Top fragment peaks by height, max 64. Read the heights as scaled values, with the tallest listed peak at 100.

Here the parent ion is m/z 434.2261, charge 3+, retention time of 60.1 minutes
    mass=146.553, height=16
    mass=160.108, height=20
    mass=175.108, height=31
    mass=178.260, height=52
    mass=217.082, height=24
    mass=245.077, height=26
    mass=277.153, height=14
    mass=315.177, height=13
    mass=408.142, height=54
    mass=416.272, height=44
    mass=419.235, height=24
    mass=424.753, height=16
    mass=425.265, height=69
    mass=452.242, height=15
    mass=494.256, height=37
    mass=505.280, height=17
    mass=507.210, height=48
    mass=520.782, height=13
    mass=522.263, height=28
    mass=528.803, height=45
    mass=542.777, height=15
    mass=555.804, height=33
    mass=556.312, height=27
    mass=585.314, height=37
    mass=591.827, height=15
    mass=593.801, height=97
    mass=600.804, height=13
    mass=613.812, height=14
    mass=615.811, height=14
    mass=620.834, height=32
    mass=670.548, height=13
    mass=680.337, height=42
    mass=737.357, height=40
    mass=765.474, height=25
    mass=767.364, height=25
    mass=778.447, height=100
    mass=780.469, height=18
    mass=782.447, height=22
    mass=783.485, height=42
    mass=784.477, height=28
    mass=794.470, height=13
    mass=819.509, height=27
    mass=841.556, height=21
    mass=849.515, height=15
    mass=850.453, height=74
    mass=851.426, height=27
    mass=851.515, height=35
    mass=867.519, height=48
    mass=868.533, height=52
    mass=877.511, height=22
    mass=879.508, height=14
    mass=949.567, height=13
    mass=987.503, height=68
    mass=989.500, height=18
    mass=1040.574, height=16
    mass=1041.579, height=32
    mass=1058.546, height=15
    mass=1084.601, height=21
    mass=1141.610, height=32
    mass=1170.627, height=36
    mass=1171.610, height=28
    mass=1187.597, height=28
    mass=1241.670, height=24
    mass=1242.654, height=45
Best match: DEYVRGLHAQL (99%)
Elemental formula: C57H89N17O18
Error: -0.5 ppm
Bond coverage: 10 of 10
Taxon: Homo sapiens
Neutral mass: 1299.656 Da
Order taken from the database: none
Fragment ions: 217.08 [a2], 245.08 [b2], 315.18 [z3], 408.14 [b3], 452.24 [z4], 494.26 [c8 2+], 507.21 [b4], 520.78 [z9 2+], 528.80 [y9 2+], 585.31 [z10 2+], 593.80 [c10 2+], 680.34 [c5], 737.36 [c6], 778.45 [z7], 794.47 [y7], 850.45 [c7], 877.51 [z8], 987.50 [c8], 1040.57 [z9], 1041.58 [z9+H], 1058.55 [c9], 1170.63 [z10+H]

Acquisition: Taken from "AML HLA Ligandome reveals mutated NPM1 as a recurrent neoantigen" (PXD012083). Source organism: Homo sapiens. Conditions of this sample: clinical group: acute myeloid leukemia; extract: HLA-bound peptides (immunoprecipitation). Peptides analyzed as is, no protease digest. For these spectra the fragmentation method was EThcD.